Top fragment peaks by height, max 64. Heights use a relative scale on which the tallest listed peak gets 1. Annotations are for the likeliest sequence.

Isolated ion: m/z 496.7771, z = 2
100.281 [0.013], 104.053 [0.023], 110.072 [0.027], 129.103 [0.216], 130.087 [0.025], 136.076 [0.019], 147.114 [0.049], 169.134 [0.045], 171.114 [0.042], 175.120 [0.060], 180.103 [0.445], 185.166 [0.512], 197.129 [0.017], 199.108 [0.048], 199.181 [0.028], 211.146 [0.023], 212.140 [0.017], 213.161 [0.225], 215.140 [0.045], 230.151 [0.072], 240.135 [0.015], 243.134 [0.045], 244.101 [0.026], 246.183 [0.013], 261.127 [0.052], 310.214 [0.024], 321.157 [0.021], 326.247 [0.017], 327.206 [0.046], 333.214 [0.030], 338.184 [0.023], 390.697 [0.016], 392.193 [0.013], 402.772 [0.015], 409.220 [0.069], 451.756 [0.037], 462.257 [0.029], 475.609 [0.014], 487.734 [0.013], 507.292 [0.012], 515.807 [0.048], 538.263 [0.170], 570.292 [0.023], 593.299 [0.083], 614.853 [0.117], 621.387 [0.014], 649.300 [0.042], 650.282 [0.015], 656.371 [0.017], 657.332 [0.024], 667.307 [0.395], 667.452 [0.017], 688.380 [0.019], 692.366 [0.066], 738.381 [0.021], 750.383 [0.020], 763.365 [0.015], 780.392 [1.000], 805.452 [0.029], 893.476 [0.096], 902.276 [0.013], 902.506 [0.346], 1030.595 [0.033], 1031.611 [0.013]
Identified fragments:
mz,ion
780.392,y6
185.166,a2
667.307,y5
213.161,b2
538.263,y4
893.476,y7
409.220,y3
175.120,y1
215.140,IE-CO internal
243.134,IE internal
649.300,y5-H2O
338.184,y2
321.157,y2-NH3
136.076,immonium Y
326.247,b3
390.697,y6²⁺
763.365,y6-NH3
650.282,y5-NH3
392.193,y3-NH3
Match: VIIEEAYR, 99%
Monoisotopic mass: 991.5338 Da | Precursor error: +5.8 ppm | Share of listed intensity explained: 55% | From protein: Aminotransferase, DegT/DnrJ/EryC1/StrS family (DVU_3005, Q726V1) | Residues: 3-10 | Taxon: Nitratidesulfovibrio vulgaris | Precursor neutral mass: 991.540 Da

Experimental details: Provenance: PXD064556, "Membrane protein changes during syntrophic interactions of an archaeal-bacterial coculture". The study's record names Nitratidesulfovibrio vulgaris str. Hildenborough and Methanococcus maripaludis S2. Experimental condition: material: whole cells; medium: CCMA medium, anaerobic, 37 °C; time: stationary phase. Protease: trypsin. Spectra were acquired by HCD fragmentation; the instrument was Orbitrap Exploris 480.